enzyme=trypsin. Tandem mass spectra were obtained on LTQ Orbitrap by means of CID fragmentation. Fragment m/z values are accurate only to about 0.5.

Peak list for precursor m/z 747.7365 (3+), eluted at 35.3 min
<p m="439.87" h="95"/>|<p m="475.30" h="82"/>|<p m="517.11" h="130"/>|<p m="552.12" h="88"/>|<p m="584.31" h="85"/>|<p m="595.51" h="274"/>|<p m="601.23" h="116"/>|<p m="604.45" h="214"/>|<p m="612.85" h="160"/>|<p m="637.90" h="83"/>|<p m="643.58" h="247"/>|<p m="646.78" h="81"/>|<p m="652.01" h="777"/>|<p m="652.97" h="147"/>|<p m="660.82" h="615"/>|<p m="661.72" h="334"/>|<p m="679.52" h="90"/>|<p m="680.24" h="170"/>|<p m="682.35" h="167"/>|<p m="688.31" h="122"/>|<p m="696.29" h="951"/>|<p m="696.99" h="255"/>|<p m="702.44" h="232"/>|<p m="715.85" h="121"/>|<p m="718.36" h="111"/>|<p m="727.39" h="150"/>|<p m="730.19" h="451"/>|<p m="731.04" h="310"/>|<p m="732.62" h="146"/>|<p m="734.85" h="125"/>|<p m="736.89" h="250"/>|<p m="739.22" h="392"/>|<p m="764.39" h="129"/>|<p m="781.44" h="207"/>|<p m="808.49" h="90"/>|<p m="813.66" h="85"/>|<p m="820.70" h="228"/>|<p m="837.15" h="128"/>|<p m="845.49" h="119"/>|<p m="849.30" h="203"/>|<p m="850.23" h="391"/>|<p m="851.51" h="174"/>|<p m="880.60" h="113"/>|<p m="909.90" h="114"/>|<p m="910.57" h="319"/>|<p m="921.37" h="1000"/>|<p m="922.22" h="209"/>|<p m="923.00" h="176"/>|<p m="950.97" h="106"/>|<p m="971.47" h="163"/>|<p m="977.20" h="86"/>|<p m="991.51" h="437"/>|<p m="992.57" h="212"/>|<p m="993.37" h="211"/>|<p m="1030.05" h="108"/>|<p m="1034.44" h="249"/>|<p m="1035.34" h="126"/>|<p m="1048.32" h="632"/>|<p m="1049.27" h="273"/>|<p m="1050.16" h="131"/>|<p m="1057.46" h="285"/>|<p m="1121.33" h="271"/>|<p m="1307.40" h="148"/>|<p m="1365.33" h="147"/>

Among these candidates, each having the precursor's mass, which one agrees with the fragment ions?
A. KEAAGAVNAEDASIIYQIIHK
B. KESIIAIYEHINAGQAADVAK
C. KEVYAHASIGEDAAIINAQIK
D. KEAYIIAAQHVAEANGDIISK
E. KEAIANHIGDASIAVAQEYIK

E, namely KEAIANHIGDASIAVAQEYIK. b and y ions matched: 6 for A, 4 for B, 4 for C, 5 for D and 20 for E.

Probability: 0.99
Peak identities: 552.12 [y4]; 680.24 [y5]; 850.23 [y7]; 921.37 [y8]; 1034.44 [y9]; 1121.33 [y10]; 1307.40 [y12]; 739.22 [y14(2+)]; 764.39 [b7]; 604.45 [b12(2+)]; 660.82 [b13(2+)]; 696.29 [b14(2+)]; 781.44 [b16(2+)]; 845.49 [b17(2+)]; 909.90 [b18(2+)]; 991.51 [b19(2+)]; 1048.32 [b20(2+)]; 736.89 [b15-18(2+)]; 922.22 [y8 isotope]; 1035.34 [y9 isotope]